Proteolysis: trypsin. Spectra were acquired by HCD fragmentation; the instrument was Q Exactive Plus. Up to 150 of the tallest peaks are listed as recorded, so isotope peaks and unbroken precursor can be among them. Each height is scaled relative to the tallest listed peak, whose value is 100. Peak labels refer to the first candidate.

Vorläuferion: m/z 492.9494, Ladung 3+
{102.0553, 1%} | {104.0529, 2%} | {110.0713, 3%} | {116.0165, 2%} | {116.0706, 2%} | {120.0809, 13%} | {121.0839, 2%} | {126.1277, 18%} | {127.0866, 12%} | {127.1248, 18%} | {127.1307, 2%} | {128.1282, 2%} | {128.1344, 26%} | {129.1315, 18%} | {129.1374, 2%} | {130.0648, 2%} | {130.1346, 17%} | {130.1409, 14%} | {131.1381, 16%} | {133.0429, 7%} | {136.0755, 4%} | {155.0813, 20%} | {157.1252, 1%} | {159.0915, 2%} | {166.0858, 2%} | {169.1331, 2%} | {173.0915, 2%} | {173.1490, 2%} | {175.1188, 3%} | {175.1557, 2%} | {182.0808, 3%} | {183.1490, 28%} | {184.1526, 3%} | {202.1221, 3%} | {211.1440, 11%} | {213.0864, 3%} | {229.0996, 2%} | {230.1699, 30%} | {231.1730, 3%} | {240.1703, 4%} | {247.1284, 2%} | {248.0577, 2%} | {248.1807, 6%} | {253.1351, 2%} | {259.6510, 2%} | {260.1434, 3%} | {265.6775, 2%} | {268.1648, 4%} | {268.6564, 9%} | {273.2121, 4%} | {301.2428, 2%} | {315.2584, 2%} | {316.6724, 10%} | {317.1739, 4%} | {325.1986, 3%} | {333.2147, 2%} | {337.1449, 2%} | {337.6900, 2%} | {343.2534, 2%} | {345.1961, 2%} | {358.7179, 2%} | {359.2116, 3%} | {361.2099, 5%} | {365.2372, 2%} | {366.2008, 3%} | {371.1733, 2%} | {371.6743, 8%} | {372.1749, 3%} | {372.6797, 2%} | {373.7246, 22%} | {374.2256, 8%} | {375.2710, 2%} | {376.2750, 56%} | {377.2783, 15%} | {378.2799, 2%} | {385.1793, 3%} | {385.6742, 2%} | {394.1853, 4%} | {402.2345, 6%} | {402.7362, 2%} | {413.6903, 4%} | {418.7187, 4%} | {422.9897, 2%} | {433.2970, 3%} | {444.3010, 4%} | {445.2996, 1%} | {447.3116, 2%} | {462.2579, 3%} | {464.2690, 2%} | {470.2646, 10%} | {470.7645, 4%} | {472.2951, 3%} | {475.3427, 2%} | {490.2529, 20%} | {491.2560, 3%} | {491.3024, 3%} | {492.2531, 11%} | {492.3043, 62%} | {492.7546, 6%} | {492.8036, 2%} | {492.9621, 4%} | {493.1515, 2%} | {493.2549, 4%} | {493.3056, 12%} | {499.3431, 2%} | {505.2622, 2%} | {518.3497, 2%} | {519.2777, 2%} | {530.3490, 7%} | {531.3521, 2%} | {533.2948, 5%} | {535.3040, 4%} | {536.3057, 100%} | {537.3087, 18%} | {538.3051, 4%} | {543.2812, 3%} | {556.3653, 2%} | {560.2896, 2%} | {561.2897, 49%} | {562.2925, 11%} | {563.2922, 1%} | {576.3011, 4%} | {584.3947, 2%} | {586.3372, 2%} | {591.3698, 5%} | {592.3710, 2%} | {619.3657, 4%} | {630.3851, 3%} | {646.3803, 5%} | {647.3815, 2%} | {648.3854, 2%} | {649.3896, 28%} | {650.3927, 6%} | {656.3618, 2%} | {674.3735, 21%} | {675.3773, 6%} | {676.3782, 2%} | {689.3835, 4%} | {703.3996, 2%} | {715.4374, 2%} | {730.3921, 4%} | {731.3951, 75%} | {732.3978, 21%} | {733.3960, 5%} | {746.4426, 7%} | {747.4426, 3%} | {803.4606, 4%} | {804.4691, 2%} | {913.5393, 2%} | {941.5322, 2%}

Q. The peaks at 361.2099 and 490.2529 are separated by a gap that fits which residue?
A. Spacing 129.0430 -> glutamate (E), residue mass 129.0426.

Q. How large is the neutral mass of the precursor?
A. Neutral mass: 1475.826 Da; formula: (m/z − 1.00728) × 3.

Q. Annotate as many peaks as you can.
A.
376.28	y1 +K[TMT6plex]
536.31	y2 +C[Carbamidomethyl]
268.66	y2 2+
649.39	y3 +L
325.20	y3 2+
746.44	y4 +P
373.72	y4 2+
803.46	y5 +G
402.23	y5 2+
361.21	b1 +[TMT6plex]-M
490.25	b2 +E
561.29	b3 +A
674.37	b4 +L
731.40	b5 +G
941.53	b7 +PL
519.28	y2-NH3
260.14	y2-NH3 2+
543.28	b3-H2O
656.36	b4-H2O
333.21	a1
462.26	a2
533.29	a3
646.38	a4
703.40	a5
913.54	a7
127.09	int GP-CO
155.08	int GP
183.15	int PL-CO
211.14	int PL
268.16	int LGP
371.17	int PLC[Carbamidomethyl]
102.06	immonium E
104.05	immonium M
133.04	immonium C(cam)
230.17	whole tag
126.13	reporter
127.12	reporter
127.13	reporter
128.13	reporter
128.13	reporter
129.13	reporter
129.14	reporter
130.13	reporter
130.14	reporter
131.14	reporter
184.15	int PL-CO isotope
231.17	whole tag isotope
374.23	y4 2+ isotope
377.28	y1 isotope
378.28	y1 2nd isotope
402.74	y5 2+ isotope
491.26	b2 isotope
537.31	y2 isotope
562.29	b3 isotope
563.29	b3 2nd isotope
647.38	a4 isotope
650.39	y3 isotope
675.38	b4 isotope
676.38	b4 2nd isotope
732.40	b5 isotope
733.40	b5 2nd isotope
747.44	y4 isotope
804.47	y5 isotope

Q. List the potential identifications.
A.
1. [TMT6plex]-MEALGPLC[Carbamidomethyl]K[TMT6plex] 99%

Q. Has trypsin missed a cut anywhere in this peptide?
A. None present.

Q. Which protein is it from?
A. Methionine synthase (E8L03_04845, A0ABX6NCH0), residues 404 to 412 (not unique: other genes encoding it, 1).

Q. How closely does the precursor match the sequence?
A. +1.2 ppm, based on a calculated m/z of 492.9488.